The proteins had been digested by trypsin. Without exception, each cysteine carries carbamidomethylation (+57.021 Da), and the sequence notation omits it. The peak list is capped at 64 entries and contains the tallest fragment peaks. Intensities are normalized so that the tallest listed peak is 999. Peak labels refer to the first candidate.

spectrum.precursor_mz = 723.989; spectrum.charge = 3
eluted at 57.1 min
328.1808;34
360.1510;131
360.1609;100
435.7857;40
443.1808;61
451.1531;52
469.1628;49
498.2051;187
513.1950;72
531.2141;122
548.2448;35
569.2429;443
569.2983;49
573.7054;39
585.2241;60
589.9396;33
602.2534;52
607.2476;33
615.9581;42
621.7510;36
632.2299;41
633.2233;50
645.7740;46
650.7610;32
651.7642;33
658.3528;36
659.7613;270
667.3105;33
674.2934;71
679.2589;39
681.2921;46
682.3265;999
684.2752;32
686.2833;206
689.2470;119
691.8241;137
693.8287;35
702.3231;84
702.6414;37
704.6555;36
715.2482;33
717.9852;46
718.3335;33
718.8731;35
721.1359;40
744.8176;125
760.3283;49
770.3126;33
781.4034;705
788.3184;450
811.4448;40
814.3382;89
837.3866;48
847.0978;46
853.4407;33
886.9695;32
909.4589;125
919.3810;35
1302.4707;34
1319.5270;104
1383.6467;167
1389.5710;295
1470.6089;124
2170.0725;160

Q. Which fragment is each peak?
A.
* 498.2051 = y3
* 569.2429 = y4
* 682.3265 = y5
* 781.4034 = y6
* 909.4589 = y8
* 691.8241 = y12++
* 469.1628 = b4
* 632.2299 = b5
* 689.2470 = b6
* 788.3184 = b7
* 443.1808 = b8++
* 659.7613 = b12++
* 1389.5710 = b13
* 744.8176 = b14++
* 451.1531 = b4-H2O
* 770.3126 = b7-H2O
* 650.7610 = b12-H2O++
* 686.2833 = b13-H2O++
* 1470.6089 = b14-H2O
* 717.9852 = p-H2O+++
* 360.1510 = int(PFD)
* 531.2141 = int(PFDNG)
* 602.2534 = int(PFDNGA)

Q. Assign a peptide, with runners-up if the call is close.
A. DDTHYGVPFDNGAVIACYR (99%)

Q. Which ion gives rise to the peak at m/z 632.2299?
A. The peak at m/z 632.2299 is assigned to b5, which represents the first 5 residues (DDTHY), charge 1+.